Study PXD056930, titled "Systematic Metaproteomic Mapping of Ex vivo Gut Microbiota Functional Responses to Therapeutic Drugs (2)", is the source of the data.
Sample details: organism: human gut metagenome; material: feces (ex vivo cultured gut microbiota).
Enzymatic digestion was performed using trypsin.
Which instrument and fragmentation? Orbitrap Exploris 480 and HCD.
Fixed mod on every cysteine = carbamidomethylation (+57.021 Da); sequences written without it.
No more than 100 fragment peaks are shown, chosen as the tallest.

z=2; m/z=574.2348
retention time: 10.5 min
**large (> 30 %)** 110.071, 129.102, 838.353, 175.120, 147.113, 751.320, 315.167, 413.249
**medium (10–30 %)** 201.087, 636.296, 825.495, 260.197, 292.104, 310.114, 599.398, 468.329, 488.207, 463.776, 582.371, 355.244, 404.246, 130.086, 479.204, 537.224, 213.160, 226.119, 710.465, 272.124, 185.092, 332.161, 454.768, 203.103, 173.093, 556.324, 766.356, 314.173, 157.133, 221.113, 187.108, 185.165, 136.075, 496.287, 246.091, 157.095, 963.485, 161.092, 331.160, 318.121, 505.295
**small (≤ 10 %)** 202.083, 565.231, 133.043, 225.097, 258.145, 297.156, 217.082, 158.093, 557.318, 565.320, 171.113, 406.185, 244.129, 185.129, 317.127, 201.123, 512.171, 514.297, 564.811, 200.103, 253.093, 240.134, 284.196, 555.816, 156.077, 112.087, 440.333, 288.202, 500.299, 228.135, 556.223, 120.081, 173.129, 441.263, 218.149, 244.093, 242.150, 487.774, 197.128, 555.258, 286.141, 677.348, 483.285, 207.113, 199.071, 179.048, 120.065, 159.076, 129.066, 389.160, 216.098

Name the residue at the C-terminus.
Arginine, R.

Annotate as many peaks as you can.
175.12 = y1 +R, 406.19 = y3 +AC, 537.22 = y4 +M, 636.30 = y5 +V, 751.32 = y6 +D, 838.35 = y7 +S, 488.21 = y8^2+ +H, 310.11 = b3 +GDH, 512.17 = b5 +SD, 158.09 = y1-NH3, 318.12 = y2-NH3, 389.16 = y3-NH3, 479.20 = y8-H2O^2+, 292.10 = b3-H2O, 565.23 = p-H2O^2+, 110.07 = imm(H), 112.09 = imm(R-NH3), 133.04 = imm(C(cam))

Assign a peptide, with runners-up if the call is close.
1. GDHSDVMACR (confidence 99%)

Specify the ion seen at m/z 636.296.
The peak at m/z 636.296 is assigned to y5, which represents the last 5 residues (VMACR), charge 1+.

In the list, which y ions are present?
y1, y3, y4, y5, y6, y7 and y8.